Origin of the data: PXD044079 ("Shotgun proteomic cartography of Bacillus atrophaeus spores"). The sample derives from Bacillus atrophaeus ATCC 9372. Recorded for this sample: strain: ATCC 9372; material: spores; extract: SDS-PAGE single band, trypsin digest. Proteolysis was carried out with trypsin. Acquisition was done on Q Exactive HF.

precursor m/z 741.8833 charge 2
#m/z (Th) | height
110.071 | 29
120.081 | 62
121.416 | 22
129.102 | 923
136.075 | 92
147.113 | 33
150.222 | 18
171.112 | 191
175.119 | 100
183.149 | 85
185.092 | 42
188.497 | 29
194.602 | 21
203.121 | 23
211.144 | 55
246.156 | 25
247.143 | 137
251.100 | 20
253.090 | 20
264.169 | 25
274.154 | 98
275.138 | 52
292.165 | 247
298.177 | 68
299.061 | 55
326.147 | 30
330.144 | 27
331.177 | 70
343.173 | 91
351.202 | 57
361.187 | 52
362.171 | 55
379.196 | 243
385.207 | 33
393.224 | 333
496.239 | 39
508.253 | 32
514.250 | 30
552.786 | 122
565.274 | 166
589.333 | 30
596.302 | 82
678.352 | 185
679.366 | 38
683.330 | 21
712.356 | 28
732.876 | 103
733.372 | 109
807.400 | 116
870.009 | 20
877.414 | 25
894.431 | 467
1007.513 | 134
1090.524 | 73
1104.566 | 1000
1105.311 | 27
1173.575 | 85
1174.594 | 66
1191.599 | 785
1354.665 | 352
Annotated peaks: 120.081 (immonium F); 136.075 (immonium Y); 171.112 (internal LG); 175.119 (y1); 183.149 (internal PI-CO); 185.092 (internal SP); 211.144 (internal PI); 246.156 (y2); 251.100 (internal YS); 264.169 (a2); 274.154 (b2-H2O); 275.138 (b2-NH3); 292.165 (b2); 298.177 (internal SPI); 351.202 (a3); 361.187 (b3-H2O); 362.171 (b3-NH3); 379.196 (b3); 385.207 (internal SPIS); 393.224 (y3); 508.253 (y4); 552.786 (y10 2+); 565.274 (y5); 589.333 (b5); 596.302 (y11 2+); 678.352 (y6); 732.876 (parent-H2O 2+); 733.372 (parent-NH3 2+); 807.400 (y7); 894.431 (y8); 1007.513 (y9); 1104.566 (y10); 1191.599 (y11); 1354.665 (y12)
Suggested sequence: KYSPISELGDFAR (high, 99%)
Mods: none
Calculated mass: 1481.7514 Da
Error: +0.4 ppm
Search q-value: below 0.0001
Protein's organism: Bacillus atrophaeus
Residues whose order the peaks leave open: none